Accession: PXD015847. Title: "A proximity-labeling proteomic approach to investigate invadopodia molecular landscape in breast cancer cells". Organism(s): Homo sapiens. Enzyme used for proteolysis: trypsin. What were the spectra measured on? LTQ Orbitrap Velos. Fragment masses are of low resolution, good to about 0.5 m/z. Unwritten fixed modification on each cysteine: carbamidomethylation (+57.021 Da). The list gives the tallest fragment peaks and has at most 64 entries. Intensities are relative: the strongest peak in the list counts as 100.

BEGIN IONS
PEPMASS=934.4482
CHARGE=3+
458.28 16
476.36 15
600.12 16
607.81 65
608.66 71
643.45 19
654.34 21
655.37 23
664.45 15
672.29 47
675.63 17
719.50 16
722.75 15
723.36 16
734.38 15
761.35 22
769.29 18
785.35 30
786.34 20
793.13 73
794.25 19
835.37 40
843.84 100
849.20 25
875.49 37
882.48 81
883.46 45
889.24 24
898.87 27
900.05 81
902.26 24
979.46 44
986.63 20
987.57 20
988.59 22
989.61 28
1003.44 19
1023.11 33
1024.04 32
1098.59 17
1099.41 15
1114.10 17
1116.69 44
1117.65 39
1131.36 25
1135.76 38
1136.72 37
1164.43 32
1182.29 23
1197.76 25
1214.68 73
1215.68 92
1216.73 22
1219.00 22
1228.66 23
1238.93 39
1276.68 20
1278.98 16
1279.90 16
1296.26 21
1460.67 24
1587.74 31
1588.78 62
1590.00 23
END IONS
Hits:
* VLNSQSESSALTNQQPQNNGEVQNSK | 0.90
Modified residues: none
Molecular formula: C112H185N37O47
Mass error: +0.1 ppm
Bond coverage: 11 of 25
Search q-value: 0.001
Organism: Homo sapiens
Neutral mass: 2800.323 Da
Residues whose order the peaks leave open: V1-S8, S9-A10, N13-Q15, G20-E21, Q23-K26
Annotation: 476.36 = y4, 761.35 = y7, 793.13 = y14 2+, 843.84 = y15 2+, 875.49 = y8, 900.05 = y16 2+, 979.46 = y18 2+, 986.63 = b10-NH3, 989.61 = y9, 1003.44 = b10, 1098.59 = b11-H2O, 1114.10 = b21 2+, 1116.69 = b11, 1117.65 = y10, 1214.68 = y11, 1587.74 = b15